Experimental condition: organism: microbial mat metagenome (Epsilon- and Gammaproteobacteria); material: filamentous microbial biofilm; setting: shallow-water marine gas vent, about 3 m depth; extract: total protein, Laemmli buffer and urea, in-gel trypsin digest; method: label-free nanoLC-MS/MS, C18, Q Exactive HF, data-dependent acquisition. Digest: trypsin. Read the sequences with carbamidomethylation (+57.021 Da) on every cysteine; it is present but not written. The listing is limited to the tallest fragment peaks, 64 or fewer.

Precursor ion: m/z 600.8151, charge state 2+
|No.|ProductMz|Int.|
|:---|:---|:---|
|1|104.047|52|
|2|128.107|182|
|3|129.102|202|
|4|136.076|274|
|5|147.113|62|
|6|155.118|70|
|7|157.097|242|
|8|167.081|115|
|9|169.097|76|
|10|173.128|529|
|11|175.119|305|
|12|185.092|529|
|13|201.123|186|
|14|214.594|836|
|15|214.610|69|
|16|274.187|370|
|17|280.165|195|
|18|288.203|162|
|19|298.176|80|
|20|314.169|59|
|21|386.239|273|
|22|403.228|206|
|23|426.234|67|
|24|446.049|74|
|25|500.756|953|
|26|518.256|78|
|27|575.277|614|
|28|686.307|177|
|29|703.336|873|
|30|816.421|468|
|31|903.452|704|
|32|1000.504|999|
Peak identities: 175.119 y1 +R, 274.187 y2 +V, 403.228 y3 +E, 518.256 y4 +D, 575.277 y5 +G, 703.336 y6 +Q, 816.421 y7 +I, 903.452 y8 +S, 1000.504 y9 +P, 500.756 y9^2+, 201.123 b2 +VT, 298.176 b3 +P, 686.307 y6-NH3, 280.165 b3-H2O, 173.128 a2, 157.097 int. PS-CO, 167.081 int. PS-H2O, 185.092 int. PS, 426.234 int. PSIQ
Putative peptide: VTPSIQGDEVR [0.99]
Modified residues: none; Formula: C50H85N15O19; Share of listed intensity explained: 76%; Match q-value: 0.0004; Observed mass: 1199.616 Da; Order not fixed by the main ion series: V1-T2